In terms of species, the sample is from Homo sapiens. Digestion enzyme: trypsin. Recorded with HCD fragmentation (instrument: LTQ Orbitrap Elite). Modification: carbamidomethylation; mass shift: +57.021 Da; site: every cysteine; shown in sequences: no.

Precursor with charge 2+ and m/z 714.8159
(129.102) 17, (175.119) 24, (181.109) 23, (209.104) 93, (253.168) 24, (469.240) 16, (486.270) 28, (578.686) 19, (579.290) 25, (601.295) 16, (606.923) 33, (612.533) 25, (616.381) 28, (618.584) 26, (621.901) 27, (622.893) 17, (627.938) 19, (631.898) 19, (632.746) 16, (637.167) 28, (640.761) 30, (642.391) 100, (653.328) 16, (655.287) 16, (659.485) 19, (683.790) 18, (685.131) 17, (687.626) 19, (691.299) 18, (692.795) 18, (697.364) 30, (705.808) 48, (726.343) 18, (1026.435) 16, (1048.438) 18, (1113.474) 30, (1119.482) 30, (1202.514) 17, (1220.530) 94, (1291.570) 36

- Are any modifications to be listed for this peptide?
  None to report.

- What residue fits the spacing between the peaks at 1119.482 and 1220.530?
  Delta = 101.048; match: threonine (T) (residue mass 101.048).

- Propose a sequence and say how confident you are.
  1. HATAEEVEEEER, 99%

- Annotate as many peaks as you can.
  175.119  y1
181.109  a2
209.104  b2
705.808  p-H2O²⁺
1048.438  y8
1119.482  y9
1202.514  y10-H2O
1220.530  y10
1291.570  y11

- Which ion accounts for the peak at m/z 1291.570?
  That's y11 at m/z 1291.570, in other words the last 11 residues (ATAEEVEEEER), charge 1+.

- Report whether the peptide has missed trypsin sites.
  Missed cleavages: none.

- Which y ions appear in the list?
  y1, y8, y9, y10 and y11.